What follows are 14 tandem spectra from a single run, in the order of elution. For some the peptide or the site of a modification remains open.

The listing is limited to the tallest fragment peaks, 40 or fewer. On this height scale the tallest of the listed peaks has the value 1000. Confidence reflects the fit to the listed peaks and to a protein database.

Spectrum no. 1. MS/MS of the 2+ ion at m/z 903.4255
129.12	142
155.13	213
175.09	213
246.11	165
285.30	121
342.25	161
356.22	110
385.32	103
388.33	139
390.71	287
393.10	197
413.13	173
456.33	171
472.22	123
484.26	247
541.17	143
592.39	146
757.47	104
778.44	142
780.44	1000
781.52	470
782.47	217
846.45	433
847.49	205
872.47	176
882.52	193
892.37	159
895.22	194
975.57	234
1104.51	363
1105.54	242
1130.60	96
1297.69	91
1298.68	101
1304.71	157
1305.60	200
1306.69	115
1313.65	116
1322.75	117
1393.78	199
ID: KAAAAAW(+31.99)EEPSSGNGTAR (0.40)
Explained peaks:
| m/z | ion |
|---|---|
| 846.45 | y9 |
| 1104.51 | y11 |
| 484.26 | b6 |
| 1105.54 | y11 13C |
| 975.57 | y10 |
| 175.09 | y1 |
| 847.49 | y9 13C |
| 1305.60 | y12-NH3 |
| 1393.78 | y13 |
| 413.13 | b5 |
| 456.33 | a6 |
| 246.11 | y2 |
| 342.25 | b4 |
| 1322.75 | y12 |
| 1306.69 | y12-NH3 13C |
| 385.32 | a5 |

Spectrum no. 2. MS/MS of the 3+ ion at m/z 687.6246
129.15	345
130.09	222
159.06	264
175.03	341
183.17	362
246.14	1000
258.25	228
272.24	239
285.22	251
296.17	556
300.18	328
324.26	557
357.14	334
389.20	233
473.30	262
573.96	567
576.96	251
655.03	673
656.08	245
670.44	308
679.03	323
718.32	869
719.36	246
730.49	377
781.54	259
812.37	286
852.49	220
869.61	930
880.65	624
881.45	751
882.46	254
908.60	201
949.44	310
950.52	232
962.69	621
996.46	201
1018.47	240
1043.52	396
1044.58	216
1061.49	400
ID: HWGAGWD(-18.01)GGHHYPEMDAR (0.30)
Explained peaks:
| m/z | ion |
|---|---|
| 246.14 | y2 |
| 869.61 | y16++ |
| 718.32 | y6 |
| 881.45 | y7 |
| 962.69 | y17++ |
| 324.26 | b2 |
| 296.17 | a2 |
| 1043.52 | b10 |
| 175.03 | y1 |
| 159.06 | imm W |
| 882.46 | y7 13C |
| 719.36 | y6 13C |
| 1018.47 | y8 |
| 1044.58 | b10 13C |
| 908.60 | b16++ |

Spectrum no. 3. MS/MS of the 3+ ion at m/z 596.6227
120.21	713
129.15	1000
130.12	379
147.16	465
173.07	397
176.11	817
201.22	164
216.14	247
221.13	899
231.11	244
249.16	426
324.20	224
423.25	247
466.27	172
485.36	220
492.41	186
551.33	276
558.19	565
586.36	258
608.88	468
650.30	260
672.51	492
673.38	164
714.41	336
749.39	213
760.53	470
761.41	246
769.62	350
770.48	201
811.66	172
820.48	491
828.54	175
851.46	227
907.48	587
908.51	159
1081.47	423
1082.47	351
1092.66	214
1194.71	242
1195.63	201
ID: FTNTQITEHYSTCIK selected as M+2 (0.90)
Explained peaks:
| m/z | ion |
|---|---|
| 129.15 | y1-H2O |
| 221.13 | a2 |
| 120.21 | imm F |
| 147.16 | y1 |
| 249.16 | b2 |
| 1081.47 | y9 |
| 1082.47 | y9 13C |
| 769.62 | y13++ |
| 714.41 | y6 |
| 551.33 | y5 |
| 231.11 | b2-H2O |
| 1194.71 | y10 |
| 851.46 | y7 |
| 1195.63 | y10 13C |

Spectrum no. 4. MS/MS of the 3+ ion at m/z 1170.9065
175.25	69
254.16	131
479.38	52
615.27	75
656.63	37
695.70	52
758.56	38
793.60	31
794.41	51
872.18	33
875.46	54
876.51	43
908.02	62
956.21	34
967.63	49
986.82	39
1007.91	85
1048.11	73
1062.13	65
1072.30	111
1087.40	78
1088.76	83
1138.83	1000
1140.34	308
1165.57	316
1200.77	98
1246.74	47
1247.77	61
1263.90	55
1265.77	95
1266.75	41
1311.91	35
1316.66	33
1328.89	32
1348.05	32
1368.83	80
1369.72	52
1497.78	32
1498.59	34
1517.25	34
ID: RPRS(+79.97)PGSNSKVPEIEVTVEGPNNNNPQTSAVR (0.60) or RPRSPGSNS(+79.97)KVPEIEVTVEGPNNNNPQTSAVR (0.10) or RPRSPGS(+79.97)NSKVPEIEVTVEGPNNNNPQTSAVR (0.10)
Explained peaks (top candidate):
| m/z | ion |
|---|---|
| 1140.34 | b21-H2O++ |
| 254.16 | b2 |
| 1072.30 | b19++ |
| 1007.91 | b18++ |
| 1368.83 | y13 |
| 175.25 | y1 |
| 1369.72 | y13 13C |
| 479.38 | b4-H3PO4 |
| 986.82 | y9 |
| 758.56 | y7 |
| 1498.59 | y14 13C |
| 1497.78 | y14 |
| 793.60 | b14++ |

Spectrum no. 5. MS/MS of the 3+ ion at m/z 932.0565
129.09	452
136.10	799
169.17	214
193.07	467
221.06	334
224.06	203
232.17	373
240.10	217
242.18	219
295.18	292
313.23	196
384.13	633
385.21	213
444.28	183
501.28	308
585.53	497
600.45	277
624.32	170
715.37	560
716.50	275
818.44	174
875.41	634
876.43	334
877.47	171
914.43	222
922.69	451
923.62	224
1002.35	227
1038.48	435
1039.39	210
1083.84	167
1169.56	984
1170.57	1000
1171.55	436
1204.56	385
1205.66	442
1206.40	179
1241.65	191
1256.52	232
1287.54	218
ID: GYYN[+0.9840]QSEAGSHTLQSMYGCDVGPDGR selected as M+1 (0.65) or GYYNQ[+0.9840]SEAGSHTLQSMYGCDVGPDGR selected as M+1 (0.20)
Explained peaks (top candidate):
| m/z | ion |
|---|---|
| 1169.56 | y11 |
| 136.10 | imm Y |
| 875.41 | y9 |
| 384.13 | b3 |
| 715.37 | y7 |
| 585.53 | y11++ |
| 193.07 | a2 |
| 1205.66 | y23++ |
| 1038.48 | y10 |
| 232.17 | y2 |
| 876.43 | y9 13C |
| 221.06 | b2 |
| 501.28 | y5 |
| 600.45 | y6 |
| 716.50 | y7 13C |
| 1256.52 | y12 |
| 914.43 | b8 |
| 1287.54 | y24++ |
| 385.21 | b3 13C |
| 1039.39 | y10 13C |
| 444.28 | y4 |
| 818.44 | y8 |
| 1083.84 | y21++ |

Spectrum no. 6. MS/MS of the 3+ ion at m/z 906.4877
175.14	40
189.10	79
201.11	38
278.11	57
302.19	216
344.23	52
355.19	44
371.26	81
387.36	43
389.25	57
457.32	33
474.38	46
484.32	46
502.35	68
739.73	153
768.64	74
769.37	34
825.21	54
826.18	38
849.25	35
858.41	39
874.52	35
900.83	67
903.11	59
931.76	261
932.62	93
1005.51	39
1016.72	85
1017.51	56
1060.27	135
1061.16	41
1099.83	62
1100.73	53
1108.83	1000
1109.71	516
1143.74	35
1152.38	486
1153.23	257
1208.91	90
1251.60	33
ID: MGLLSPSGIGGVSPR(+28.03)HALTSPSLGGQGR (0.80)
Explained peaks:
| m/z | ion |
|---|---|
| 1108.83 | y23++ |
| 1152.38 | y24++ |
| 931.76 | y19++ |
| 302.19 | b3 |
| 739.73 | y23+++ |
| 1060.27 | y22++ |
| 1208.91 | y25++ |
| 1016.72 | y21++ |
| 189.10 | b2 |
| 768.64 | y24+++ |
| 502.35 | b5 |
| 900.83 | precursor-H2O+++ |
| 903.11 | y18++ |
| 825.21 | y16++ |
| 484.32 | b5-H2O |
| 387.36 | a4 |
| 175.14 | y1 |
| 858.41 | y9 |
| 874.52 | y17++ |

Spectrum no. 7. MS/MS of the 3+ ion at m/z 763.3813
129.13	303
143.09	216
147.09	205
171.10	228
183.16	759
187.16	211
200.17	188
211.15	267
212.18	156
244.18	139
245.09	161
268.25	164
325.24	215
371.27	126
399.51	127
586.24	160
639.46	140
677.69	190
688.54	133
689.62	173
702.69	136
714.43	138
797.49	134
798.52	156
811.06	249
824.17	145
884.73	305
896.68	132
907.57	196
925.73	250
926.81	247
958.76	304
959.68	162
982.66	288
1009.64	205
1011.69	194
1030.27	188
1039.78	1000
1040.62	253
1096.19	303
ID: PLGGPVFSQVSDCDRLEQNVK (0.90)
Explained peaks:
| m/z | ion |
|---|---|
| 1039.78 | y19++ |
| 183.16 | a2 |
| 884.73 | y15++ |
| 1096.19 | y20++ |
| 129.13 | y1-H2O |
| 982.66 | y17++ or b10 |
| 211.15 | b2 |
| 811.06 | y14++ |
| 325.24 | b4 |
| 147.09 | y1 |
| 268.25 | b3 |

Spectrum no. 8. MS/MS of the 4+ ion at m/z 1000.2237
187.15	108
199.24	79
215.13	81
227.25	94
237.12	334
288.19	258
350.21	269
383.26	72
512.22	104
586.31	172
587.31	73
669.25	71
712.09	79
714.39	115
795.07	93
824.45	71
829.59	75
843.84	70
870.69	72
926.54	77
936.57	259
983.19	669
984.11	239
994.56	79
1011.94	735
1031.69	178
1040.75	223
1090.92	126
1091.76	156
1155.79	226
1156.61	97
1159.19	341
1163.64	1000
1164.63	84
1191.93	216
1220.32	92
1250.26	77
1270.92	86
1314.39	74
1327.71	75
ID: TLSVEPSQQLDTASTEETDPETSQPEPNRPSELDLR selected as M+1 (0.45) or TLSVEPSQQLDTASTEETDPETSQPEPN(+0.98)RPSELDLR (0.15) or TLSVEPSQQLDTASTEETDPETSQ(+0.98)PEPNRPSELDLR (0.15) or TLSVEPSQQ(+0.98)LDTASTEETDPETSQPEPNRPSELDLR (0.05)
Explained peaks (top candidate):
| m/z | ion |
|---|---|
| 983.19 | y17++ |
| 288.19 | y2 |
| 1155.79 | y20++ |
| 1040.75 | y18++ |
| 1031.69 | y18-H2O++ |
| 1090.92 | y19++ |
| 714.39 | b7 |
| 187.15 | a2 |
| 512.22 | b5-H2O |
| 1220.32 | y21++ |
| 1270.92 | y22++ |
| 215.13 | b2 |
| 712.09 | y12++ |
| 1327.71 | b25-H2O++ |
| 829.59 | y7 |
| 1314.39 | y23++ |
| 383.26 | b4-H2O |
| 824.45 | b8-H2O |

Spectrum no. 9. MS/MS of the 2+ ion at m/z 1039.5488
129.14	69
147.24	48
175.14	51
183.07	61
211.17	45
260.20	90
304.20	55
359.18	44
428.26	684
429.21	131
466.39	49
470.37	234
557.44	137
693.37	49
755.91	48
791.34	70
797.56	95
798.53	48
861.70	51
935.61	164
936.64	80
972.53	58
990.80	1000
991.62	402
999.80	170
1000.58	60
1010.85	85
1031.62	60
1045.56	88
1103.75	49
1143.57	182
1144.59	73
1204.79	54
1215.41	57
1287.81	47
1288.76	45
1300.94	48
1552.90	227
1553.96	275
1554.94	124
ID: RMAS(+79.97)PPAPSPAPPAISPIIK (0.90)
Explained peaks:
| m/z | ion |
|---|---|
| 990.80 | precursor-H3PO4++ |
| 428.26 | b4-H3PO4 |
| 470.37 | y4 |
| 1552.90 | y16 |
| 1143.57 | b11 |
| 935.61 | y9 |
| 557.44 | y5 |
| 429.21 | b4-H3PO4 13C |
| 260.20 | y2 or a2 |
| 1045.56 | b11-H3PO4 |
| 936.64 | y9 13C |
| 1144.59 | b11 13C |
| 791.34 | b7 |
| 693.37 | b7-H3PO4 |
| 1103.75 | y11 |
| 755.91 | b16-H3PO4++ |
| 147.24 | y1 |
| 1287.81 | y13 |
| 1288.76 | y13 13C |
| 359.18 | b3 |

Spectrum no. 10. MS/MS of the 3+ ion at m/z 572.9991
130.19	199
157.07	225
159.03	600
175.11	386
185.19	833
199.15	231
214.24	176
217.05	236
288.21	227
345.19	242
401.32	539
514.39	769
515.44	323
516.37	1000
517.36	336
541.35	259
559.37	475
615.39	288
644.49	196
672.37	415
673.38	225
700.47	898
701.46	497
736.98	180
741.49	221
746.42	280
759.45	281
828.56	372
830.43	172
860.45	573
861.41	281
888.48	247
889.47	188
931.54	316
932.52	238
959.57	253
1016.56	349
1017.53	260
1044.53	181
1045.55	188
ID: RSLTTLSEQWIILR selected as M+1 (0.99)
Explained peaks:
| m/z | ion |
|---|---|
| 700.47 | y5 |
| 514.39 | y4 |
| 159.03 | imm W |
| 401.32 | y3 |
| 701.46 | y5 13C |
| 559.37 | b5 |
| 672.37 | b6 |
| 175.11 | y1 |
| 828.56 | y6 |
| 1016.56 | b9 |
| 515.44 | y4 13C |
| 759.45 | b7 |
| 1017.53 | b9 13C |
| 541.35 | b5-H2O |
| 888.48 | b8 |
| 288.21 | y2 |
| 157.07 | y1-H2O |
| 673.38 | b6 13C |
| 741.49 | b7-H2O |
| 1044.53 | y8 |
| 736.98 | y12++ |

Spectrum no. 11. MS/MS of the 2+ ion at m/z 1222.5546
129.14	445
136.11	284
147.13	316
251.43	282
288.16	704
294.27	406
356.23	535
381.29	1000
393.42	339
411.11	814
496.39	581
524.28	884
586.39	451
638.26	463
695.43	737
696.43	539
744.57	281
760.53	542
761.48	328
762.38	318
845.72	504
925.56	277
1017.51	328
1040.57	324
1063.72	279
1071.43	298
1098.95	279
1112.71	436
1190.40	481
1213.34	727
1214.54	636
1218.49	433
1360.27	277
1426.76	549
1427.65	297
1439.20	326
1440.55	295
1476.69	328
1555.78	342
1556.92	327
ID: GSEHLNSYEAEWDMVNTVSFK selected as M+1 (0.98)
Explained peaks:
| m/z | ion |
|---|---|
| 381.29 | y3 |
| 524.28 | b5 |
| 411.11 | b4 |
| 695.43 | y6 |
| 1213.34 | precursor-H2O++ |
| 1426.76 | y12 |
| 638.26 | b6 |
| 129.14 | y1-H2O |
| 294.27 | y2 |
| 1555.78 | y13 |
| 1017.51 | b9 |
| 1556.92 | y13 13C |
| 1040.57 | y9 |
| 147.13 | y1 |
| 1071.43 | b10-NH3 |
| 1427.65 | y12 13C |
| 136.11 | imm Y |
| 925.56 | y8 |

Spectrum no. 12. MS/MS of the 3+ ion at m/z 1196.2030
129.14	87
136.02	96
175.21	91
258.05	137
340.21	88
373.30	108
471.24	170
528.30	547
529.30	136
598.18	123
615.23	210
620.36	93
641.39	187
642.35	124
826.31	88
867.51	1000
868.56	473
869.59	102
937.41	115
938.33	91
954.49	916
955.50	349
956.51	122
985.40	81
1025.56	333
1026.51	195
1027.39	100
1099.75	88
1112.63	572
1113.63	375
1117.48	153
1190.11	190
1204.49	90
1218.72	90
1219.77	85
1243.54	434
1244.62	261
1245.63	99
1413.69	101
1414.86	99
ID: GAEQDNPNQYSWGENYAGSSGLM(+15.99)SASPELGPAQR selected as M+2 (0.45) or GAEQDNPNQYSW(+15.99)GENYAGSSGLMSASPELGPAQR selected as M+2 (0.40)
Explained peaks (top candidate):
| m/z | ion |
|---|---|
| 867.51 | y8 |
| 954.49 | y9 |
| 1112.63 | y11 |
| 528.30 | y5 |
| 868.56 | y8 13C |
| 1113.63 | y11 13C |
| 955.50 | y9 13C |
| 1025.56 | y10 |
| 615.23 | b6 |
| 1026.51 | y10 13C |
| 641.39 | y6 |
| 471.24 | y4 |
| 1117.48 | b10 |
| 258.05 | b3 |
| 529.30 | y5 13C |
| 598.18 | b6-NH3 |
| 937.41 | b9-NH3 or y9-NH3 |
| 136.02 | imm Y |
| 175.21 | y1 |
| 1204.49 | b11 |
| 826.31 | b8 |
| 129.14 | b2 |

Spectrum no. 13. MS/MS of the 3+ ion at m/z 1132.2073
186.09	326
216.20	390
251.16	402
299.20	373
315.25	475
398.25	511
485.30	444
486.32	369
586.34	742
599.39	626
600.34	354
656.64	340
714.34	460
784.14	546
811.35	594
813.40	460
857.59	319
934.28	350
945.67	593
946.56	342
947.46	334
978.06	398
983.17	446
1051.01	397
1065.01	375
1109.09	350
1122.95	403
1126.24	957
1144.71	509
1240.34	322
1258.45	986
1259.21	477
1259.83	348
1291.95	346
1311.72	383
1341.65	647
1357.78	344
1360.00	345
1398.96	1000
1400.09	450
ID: ANEFHDVNCEVVAVSVDSHFSHLAWINTPR selected as M+1 (0.90)
Explained peaks:
| m/z | ion |
|---|---|
| 1258.45 | b11 |
| 1126.24 | precursor-H2O+++ |
| 1341.65 | y11 |
| 599.39 | b5 |
| 315.25 | b3 |
| 714.34 | b6 |
| 813.40 | b7 |
| 934.28 | y16++ |
| 1357.78 | b12 |
| 186.09 | b2 |
| 857.59 | y7 or b16++ |

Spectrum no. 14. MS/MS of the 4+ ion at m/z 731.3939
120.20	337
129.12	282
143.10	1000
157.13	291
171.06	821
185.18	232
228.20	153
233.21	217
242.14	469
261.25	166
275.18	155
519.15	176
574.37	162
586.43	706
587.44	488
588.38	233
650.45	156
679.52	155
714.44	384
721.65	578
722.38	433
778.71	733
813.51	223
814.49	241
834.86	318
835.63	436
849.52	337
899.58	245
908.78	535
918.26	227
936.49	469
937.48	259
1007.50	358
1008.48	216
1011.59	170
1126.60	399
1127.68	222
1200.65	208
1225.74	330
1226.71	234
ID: KLRGETVQVDTTNILFVASGAFNGLDR selected as M+1 (0.80) or KLRGETVQVDTTN(+0.98)ILFVASGAFNGLDR (0.10)
Explained peaks (top candidate):
| m/z | ion |
|---|---|
| 778.71 | b14++ |
| 908.78 | b16++ |
| 242.14 | b2 |
| 936.49 | y9 |
| 722.38 | b13++ |
| 1126.60 | b10 |
| 1007.50 | y10 |
| 849.52 | y8 |
| 120.20 | imm F |
| 834.86 | b15++ |
| 157.13 | y1-H2O |
| 937.48 | y9 13C |
| 899.58 | b16-H2O++ |
| 1127.68 | b10 13C |
| 1008.48 | y10 13C |
| 1011.59 | b9 |
| 574.37 | y5 |
| 228.20 | b4++ |

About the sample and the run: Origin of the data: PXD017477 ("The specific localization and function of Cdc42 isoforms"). The sample material stems from Homo sapiens. GFP-Trap pull-down from transfected HEK cell lysates, on-bead trypsin/LysC digestion, C18 StageTip desalting; nanoLC C18 50 cm, 100 min gradient, Orbitrap Fusion with HCD and ion-trap MS/MS; Sequest HT/Proteome Discoverer search results (.msf). Proteins were digested with trypsin. Fragmentation: HCD; instrument: Orbitrap Fusion. Fragment m/z values are accurate only to about 0.5.